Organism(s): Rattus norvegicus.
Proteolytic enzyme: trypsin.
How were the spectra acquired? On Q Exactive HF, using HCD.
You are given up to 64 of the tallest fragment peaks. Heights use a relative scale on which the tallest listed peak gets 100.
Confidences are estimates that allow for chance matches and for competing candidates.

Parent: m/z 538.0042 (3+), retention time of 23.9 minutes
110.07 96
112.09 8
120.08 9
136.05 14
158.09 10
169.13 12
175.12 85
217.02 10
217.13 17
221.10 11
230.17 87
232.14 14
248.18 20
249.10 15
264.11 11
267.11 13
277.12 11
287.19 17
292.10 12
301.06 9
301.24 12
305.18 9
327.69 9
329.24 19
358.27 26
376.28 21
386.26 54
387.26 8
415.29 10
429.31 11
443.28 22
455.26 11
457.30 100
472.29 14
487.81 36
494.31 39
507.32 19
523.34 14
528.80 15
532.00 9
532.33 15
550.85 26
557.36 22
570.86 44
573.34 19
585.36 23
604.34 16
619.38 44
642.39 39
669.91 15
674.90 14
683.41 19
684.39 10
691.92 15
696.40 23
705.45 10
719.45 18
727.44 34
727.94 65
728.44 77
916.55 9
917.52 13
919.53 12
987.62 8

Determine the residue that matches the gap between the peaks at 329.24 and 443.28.
Gap 114.04: asparagine (N), residue mass 114.04.

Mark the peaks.
imm. R-17 = 112.09, y1-17 = 158.09, y1 = 175.12, whole tag = 230.17, a1 = 301.24, b1 = 329.24, a2 = 415.29, b2 = 443.28, y4-17 = 455.26, y4 = 472.29, prec-18^3+ = 532.00, prec-17^3+ = 532.33, b7^2+ = 570.86, y9^2+ = 585.36, b8^2+ = 619.38, y10^2+ = 642.39, b9^2+ = 669.91, b5 = 684.39, b10^2+ = 719.45

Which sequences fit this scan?
[TMT6plex]-VNPSGVK[TMT6plex]PTVR 99%

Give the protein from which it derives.
Kelch domain containing 4 (Klhdc4, D3ZU48), residues 375 to 385.

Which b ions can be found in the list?
b1, b2, b5, b7, b8, b9 and b10.